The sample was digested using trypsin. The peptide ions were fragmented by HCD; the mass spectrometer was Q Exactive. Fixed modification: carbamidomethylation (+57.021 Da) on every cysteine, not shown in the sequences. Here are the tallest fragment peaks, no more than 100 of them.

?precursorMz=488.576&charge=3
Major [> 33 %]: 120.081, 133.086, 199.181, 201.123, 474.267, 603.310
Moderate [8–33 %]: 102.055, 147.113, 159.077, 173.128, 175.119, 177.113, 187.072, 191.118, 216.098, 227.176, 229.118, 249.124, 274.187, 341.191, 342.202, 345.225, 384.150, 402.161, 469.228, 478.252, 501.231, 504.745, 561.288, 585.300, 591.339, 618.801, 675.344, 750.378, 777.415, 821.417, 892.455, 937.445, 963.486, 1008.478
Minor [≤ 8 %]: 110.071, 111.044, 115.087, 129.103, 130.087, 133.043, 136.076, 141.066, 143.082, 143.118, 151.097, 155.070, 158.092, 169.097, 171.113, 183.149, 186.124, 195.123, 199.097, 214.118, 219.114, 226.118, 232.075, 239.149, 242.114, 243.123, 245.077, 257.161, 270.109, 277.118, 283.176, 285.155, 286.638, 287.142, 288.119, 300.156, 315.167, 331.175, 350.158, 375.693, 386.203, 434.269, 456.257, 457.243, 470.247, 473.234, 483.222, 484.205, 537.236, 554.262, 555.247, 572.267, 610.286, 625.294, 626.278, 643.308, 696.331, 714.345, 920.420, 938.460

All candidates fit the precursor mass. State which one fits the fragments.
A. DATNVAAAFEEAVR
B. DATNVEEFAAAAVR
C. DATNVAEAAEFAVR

Candidate A. Number of matched b and y ions: 17 for A, 8 for B and 10 for C.

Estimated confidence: 99%
Peak identities:
F immonium: 120.081
y5: 603.310
y4: 474.267
y6: 750.378
y1: 175.119
y3: 345.225
a2: 159.077
y7: 821.417
int. TN: 216.098
y8: 892.455
b2: 187.072
b5: 501.231
int. FE-CO: 249.124
y5-H2O: 585.300
int. AF-CO: 191.118
y9: 963.486
y2: 274.187
E immonium: 102.055
b4: 402.161
b4-H2O: 384.150
int. FE: 277.118
int. EAV: 300.156
int. TNV: 315.167
b7: 643.308
int. NV: 214.118
b6: 572.267
b6-NH3: 555.247
int. VA-CO: 143.118
int. VA: 171.113
b3-H2O: 270.109
b7-NH3: 626.278
int. NV-CO: 186.124
b8: 714.345
int. NVA: 285.155
b5-H2O: 483.222
y6++: 375.693
int. AA: 143.082
b7-H2O: 625.294
y4-H2O: 456.257
y2-NH3: 257.161
int. ATNV: 386.203
y1-NH3: 158.092
int. AF: 219.114
b3: 288.119
b5-NH3: 484.205
y4-NH3: 457.243
b6-H2O: 554.262
int. AA-CO: 115.087
b8-H2O: 696.331
a5: 473.234